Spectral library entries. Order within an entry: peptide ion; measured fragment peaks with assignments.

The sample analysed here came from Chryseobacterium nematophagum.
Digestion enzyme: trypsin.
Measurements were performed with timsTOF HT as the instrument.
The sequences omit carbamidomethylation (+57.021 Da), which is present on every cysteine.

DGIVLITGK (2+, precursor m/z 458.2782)
#1 193.55=3%
#2 286.14=3%
#3 287.17=3% y3-H2O+
#4 305.18=17% y3+
#5 305.19=6%
#6 309.66=5%
#7 366.22=3%
#8 368.73=3%
#9 387.70=11%
#10 391.23=5%
#11 395.21=3%
#12 400.25=4% y4-H2O+
#13 415.72=3%
#14 418.27=27% y4+
#15 419.28=3%
#16 427.29=3% internal VLIT
#17 438.20=3%
#18 442.25=3%
#19 486.29=6%
#20 486.30=13%
#21 505.80=17%
#22 507.29=3%
#23 519.26=4%
#24 525.30=10%
#25 531.35=50% y5+
#26 536.28=4%
#27 537.27=16%
#28 539.31=3%
#29 549.23=4%
#30 551.30=3%
#31 554.30=6%
#32 568.27=3%
#33 586.31=3%
#34 592.28=4%
#35 599.38=5%
#36 609.34=7%
#37 612.41=8% y6-H2O+
#38 620.30=4%
#39 622.34=2%
#40 630.42=100% y6+
#41 630.44=5%
#42 637.33=4%
#43 647.31=6%
#44 649.30=3%
#45 665.32=46%
#46 666.35=15%
#47 666.37=10%
#48 676.34=4%
#49 687.32=3%
#50 702.39=4%
#51 705.33=3%
#52 706.32=3%
#53 727.48=4%
#54 743.50=9% y7+
#55 749.36=2%
#56 751.40=6%
#57 774.39=7%
#58 797.40=4%
#59 801.37=5%
#60 802.39=25%
#61 816.43=5%
#62 817.41=3%
#63 842.50=5%
#64 914.49=4%
Estimated confidence: very strong

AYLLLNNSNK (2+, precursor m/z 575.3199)
#1 207.11=3% a2+
#2 229.10=1%
#3 235.11=6% b2+
#4 249.16=2%
#5 261.16=3% y2+
#6 278.16=1%
#7 317.11=2%
#8 331.16=3% y3-NH3+
#9 341.21=2%
#10 348.19=18% b3+
#11 349.15=1%
#12 390.24=4% internal YLL
#13 428.18=2%
#14 430.17=3% internal NNSN
#15 432.15=1%
#16 433.28=2%
#17 444.22=2% y4-H2O+
#18 458.26=2% y8++
#19 461.28=2% b4+
#20 462.23=8% y4+
#21 508.21=2%
#22 509.19=2%
#23 513.25=1%
#24 524.26=3%
#25 526.22=2%
#26 527.21=2%
#27 542.21=2%
#28 542.24=2%
#29 542.30=3%
#30 544.79=1%
#31 545.26=2%
#32 558.25=10%
#33 559.80=2%
#34 560.26=3%
#35 577.29=1%
#36 602.30=2%
#37 611.31=2%
#38 626.32=1%
#39 638.28=2%
#40 652.35=1%
#41 654.32=3%
#42 655.30=2%
#43 655.31=3%
#44 657.33=2%
#45 671.33=12%
#46 689.36=100% y6+
#47 700.32=5%
#48 724.36=2%
#49 728.43=2%
#50 767.40=2%
#51 770.40=1%
#52 784.43=7% b7-H2O+
#53 785.40=1%
#54 785.41=3% b7-NH3+
#55 802.42=2%
#56 802.44=87% b7+
#57 865.46=2%
#58 897.51=7% y8-H2O+
#59 898.48=1%
#60 915.53=55% y8+
#61 1078.58=2% y9+
#62 1132.61=2%
#63 1148.61=3%
#64 1148.65=3%
Estimated confidence: very strong